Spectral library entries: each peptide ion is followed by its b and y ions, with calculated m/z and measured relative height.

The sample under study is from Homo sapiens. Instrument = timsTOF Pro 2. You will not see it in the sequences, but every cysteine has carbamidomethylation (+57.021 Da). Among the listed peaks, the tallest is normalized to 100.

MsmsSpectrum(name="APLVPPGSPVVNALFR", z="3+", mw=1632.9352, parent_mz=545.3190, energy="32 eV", msms={381.2496: (32, "b4"), 458.2742: (53, "y8^2+"), 620.3515: (35, "y5"), 627.3537: (57, "y12^2+"), 719.4086: (50, "b8"), 719.4199: (47, "y6"), 818.4883: (34, "y7"), 915.5298: (100, "b10"), 915.5411: (28, "y8"), 1059.5946: (29, "y10")})

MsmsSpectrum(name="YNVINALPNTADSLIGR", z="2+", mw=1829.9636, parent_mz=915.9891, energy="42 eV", msms={232.1404: (49, "y2"), 278.1135: (47, "b2"), 377.1819: (100, "b3"), 490.2660: (36, "b4"), 545.3406: (64, "y5"), 604.3090: (49, "b5"), 660.3675: (36, "y6"), 675.3461: (63, "b6"), 731.4046: (8, "y7"), 788.4301: (36, "b7"), 832.4523: (36, "y8"), 946.4952: (25, "y9"), 1043.5480: (56, "y10"), 1156.6321: (35, "y11"), 1227.6692: (30, "y12"), 1341.7122: (22, "y13"), 1454.7961: (6, "y14")})

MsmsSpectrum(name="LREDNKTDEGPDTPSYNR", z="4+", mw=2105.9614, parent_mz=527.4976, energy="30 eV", msms={318.6586: (49, "y5^2+"), 452.2252: (66, "y3"), 486.7409: (40, "b8^2+"), 514.2620: (23, "b4"), 539.2573: (100, "y4"), 579.7729: (45, "b10^2+"), 628.2993: (44, "b11^2+"), 628.3049: (46, "b5"), 636.3100: (74, "y5"), 685.8127: (65, "b12^2+"), 756.3999: (44, "b6"), 852.3846: (23, "y7"), 972.4745: (32, "b8"), 1101.5171: (34, "b9")})

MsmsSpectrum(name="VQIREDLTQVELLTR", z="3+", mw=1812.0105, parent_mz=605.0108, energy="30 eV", msms={276.1666: (38, "y2"), 365.7265: (33, "y6^2+"), 389.2507: (24, "y3"), 427.7402: (29, "b7^2+"), 429.7558: (19, "y7^2+"), 502.3347: (100, "y4"), 542.2933: (27, "b9^2+"), 591.8275: (32, "b10^2+"), 626.3621: (13, "b5"), 631.3774: (95, "y5"), 730.4457: (68, "y6"), 741.3890: (29, "b6"), 793.4490: (68, "y13^2+"), 854.4730: (39, "b7"), 857.4783: (39, "y14^2+"), 858.5043: (17, "y7"), 955.5208: (50, "b8"), 959.5520: (9, "y8"), 1083.5793: (28, "b9"), 1182.6477: (20, "b10")})

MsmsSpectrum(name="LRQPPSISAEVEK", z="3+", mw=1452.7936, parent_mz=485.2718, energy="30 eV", msms={276.1554: (16, "y2"), 331.6714: (32, "y6^2+"), 340.1979: (33, "b6^2+"), 375.2238: (31, "y3"), 398.2510: (34, "b3"), 480.2558: (11, "y9^2+"), 495.3038: (11, "b4"), 504.2664: (27, "y4"), 575.3035: (51, "y5"), 662.3356: (56, "y6"), 679.3886: (100, "b6"), 775.4196: (17, "y7"), 792.4727: (29, "b7"), 862.4517: (10, "y8"), 879.5047: (2, "b8"), 959.5044: (12, "y9")})

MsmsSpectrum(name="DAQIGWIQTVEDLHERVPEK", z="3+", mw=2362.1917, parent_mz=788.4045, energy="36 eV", msms={315.1299: (38, "b3"), 373.2082: (51, "y3"), 428.2140: (55, "b4"), 485.2354: (52, "b5"), 671.3148: (31, "b6"), 726.3781: (67, "y12^2+"), 757.4203: (45, "y6"), 784.3988: (70, "b7"), 790.4073: (57, "y13^2+"), 846.9494: (100, "y14^2+"), 939.9891: (37, "y15^2+"), 968.4998: (50, "y16^2+"), 1025.0419: (49, "y17^2+"), 1089.0712: (37, "y18^2+"), 1122.5902: (46, "y9")})

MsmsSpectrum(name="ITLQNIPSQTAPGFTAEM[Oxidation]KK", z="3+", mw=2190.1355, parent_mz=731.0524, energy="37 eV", msms={215.1390: (33, "b2"), 422.2432: (22, "y3"), 456.2816: (29, "b4"), 464.2339: (32, "y8^2+"), 512.7603: (89, "y9^2+"), 551.2858: (33, "y4"), 570.3246: (100, "b5"), 598.8026: (51, "y11^2+"), 622.3229: (23, "y5"), 683.4086: (35, "b6"), 706.3480: (26, "y13^2+"), 723.3705: (42, "y6"), 754.8743: (66, "y14^2+"), 811.4163: (42, "y15^2+"), 867.4935: (18, "b8"), 868.4378: (29, "y16^2+"), 870.4390: (13, "y7"), 927.4604: (49, "y8"), 932.4671: (40, "y17^2+"), 1024.5132: (40, "y9"), 1039.5330: (34, "y19^2+"), 1095.5503: (11, "y10"), 1167.6368: (16, "b11"), 1196.5980: (19, "y11")})

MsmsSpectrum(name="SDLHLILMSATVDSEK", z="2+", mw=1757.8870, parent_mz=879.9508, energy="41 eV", msms={363.1874: (100, "y3"), 453.2092: (39, "b4"), 478.2144: (38, "y4"), 566.2933: (65, "b5"), 577.2828: (25, "y5"), 679.3774: (56, "b6"), 749.3676: (3, "y7"), 792.4614: (43, "b7"), 836.3996: (67, "y8"), 923.5019: (42, "b8"), 967.4401: (24, "y9"), 1080.5242: (21, "y10"), 1182.6188: (32, "b11"), 1193.6083: (33, "y11"), 1306.6923: (9, "y12")})